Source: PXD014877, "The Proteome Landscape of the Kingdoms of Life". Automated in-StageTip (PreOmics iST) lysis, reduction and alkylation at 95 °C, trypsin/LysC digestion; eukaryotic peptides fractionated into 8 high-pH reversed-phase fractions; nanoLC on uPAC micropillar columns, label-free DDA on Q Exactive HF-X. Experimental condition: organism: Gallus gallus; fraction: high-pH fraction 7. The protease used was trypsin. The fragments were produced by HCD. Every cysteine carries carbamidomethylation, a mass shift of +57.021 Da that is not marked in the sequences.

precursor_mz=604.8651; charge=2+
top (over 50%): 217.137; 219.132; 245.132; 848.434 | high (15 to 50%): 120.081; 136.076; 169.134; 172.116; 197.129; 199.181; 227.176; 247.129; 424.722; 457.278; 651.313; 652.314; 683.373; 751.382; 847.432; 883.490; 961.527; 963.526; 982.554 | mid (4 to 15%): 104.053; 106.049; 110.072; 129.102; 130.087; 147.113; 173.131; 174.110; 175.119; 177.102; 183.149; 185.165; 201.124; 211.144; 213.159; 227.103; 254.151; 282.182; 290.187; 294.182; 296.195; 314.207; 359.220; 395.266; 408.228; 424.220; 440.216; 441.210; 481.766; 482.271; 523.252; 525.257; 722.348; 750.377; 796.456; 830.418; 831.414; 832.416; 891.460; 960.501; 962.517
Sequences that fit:
- LLVSLPEPAAAK 50%
- LIVSLPEPAAAK 50%
These differ only by I and L, which have the same mass.
Observed mass: 1207.716 Da
Ions assigned for the leading candidate: 683.373: y7 | 227.176: b2 | 199.181: a2 | 457.278: y5 | 883.490: y9 | 982.554: y10 | 129.102: y1-18 | 147.113: y1 | 201.124: y2-17 | 130.087: y1-17 | 395.266: b4-18 | 796.456: y8